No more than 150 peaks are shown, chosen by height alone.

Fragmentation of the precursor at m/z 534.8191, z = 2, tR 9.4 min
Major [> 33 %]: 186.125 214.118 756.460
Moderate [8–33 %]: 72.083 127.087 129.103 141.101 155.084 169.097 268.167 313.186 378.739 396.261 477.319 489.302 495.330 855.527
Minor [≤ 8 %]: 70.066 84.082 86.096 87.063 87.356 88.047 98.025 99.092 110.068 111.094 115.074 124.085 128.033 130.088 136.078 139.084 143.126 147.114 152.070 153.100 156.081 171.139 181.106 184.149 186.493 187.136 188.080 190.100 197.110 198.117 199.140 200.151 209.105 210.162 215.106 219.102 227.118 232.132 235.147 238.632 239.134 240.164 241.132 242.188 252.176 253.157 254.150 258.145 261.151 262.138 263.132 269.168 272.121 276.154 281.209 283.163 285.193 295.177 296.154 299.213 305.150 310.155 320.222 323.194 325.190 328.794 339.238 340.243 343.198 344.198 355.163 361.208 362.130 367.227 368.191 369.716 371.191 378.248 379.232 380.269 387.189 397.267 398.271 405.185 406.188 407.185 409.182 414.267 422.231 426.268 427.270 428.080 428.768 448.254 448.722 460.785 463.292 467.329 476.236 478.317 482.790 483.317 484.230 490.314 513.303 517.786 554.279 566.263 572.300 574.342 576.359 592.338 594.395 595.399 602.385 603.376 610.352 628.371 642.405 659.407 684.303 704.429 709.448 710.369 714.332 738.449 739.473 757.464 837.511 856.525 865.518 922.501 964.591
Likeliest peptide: NVVPGIKVDK
Confidence in the match: 0.90
Modifications: none; Elemental formula: C48H85N13O14; Matched intensity: 65%; Bonds covered: 8 of 9; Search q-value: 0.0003; Species: Apis mellifera; Residues the ladder does not order: N1-V2
Annotation: [(70.066, "P immonium"), (84.082, "K-NH3 immonium"), (86.096, "L/I immonium"), (127.087, "internal-PG-CO"), (129.103, "y1-H2O"), (130.088, "y1-NH3"), (147.114, "y1"), (155.084, "internal-PG"), (186.125, "a2"), (199.140, "internal-VV"), (214.118, "b2"), (215.106, "internal-VD"), (242.188, "internal-IK"), (254.150, "internal-VPG"), (262.138, "y2"), (268.167, "internal-PGI"), (269.168, "internal-PGI+i"), (285.193, "a3"), (295.177, "b3-H2O"), (313.186, "b3"), (343.198, "y3-H2O"), (361.208, "y3"), (367.227, "internal-VPGI"), (396.261, "internal-PGIK"), (397.267, "internal-PGIK+i"), (398.271, "internal-GIKV"), (489.302, "y4"), (495.330, "internal-PGIKV"), (602.385, "y5"), (610.352, "internal-PGIKVD"), (659.407, "y6"), (738.449, "y7-H2O"), (756.460, "y7"), (757.464, "y7+i"), (837.511, "y8-H2O"), (855.527, "y8"), (856.525, "y8+i")]

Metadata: The analysed material came from Apis mellifera. Semen from mature males pooled, sperm pelleted by repeated centrifugation in Hayes solution; trypsin digestion; MudPIT: strong cation exchange then C18 reverse-phase HPLC on Agilent QTOF; 2D PAGE spots on C18 with Agilent ion trap. Sample conditions: material: sperm; time: adult male, 2-3 weeks after emergence; method: MudPIT, strong cation exchange then C18, Agilent QTOF. The digesting enzyme was trypsin.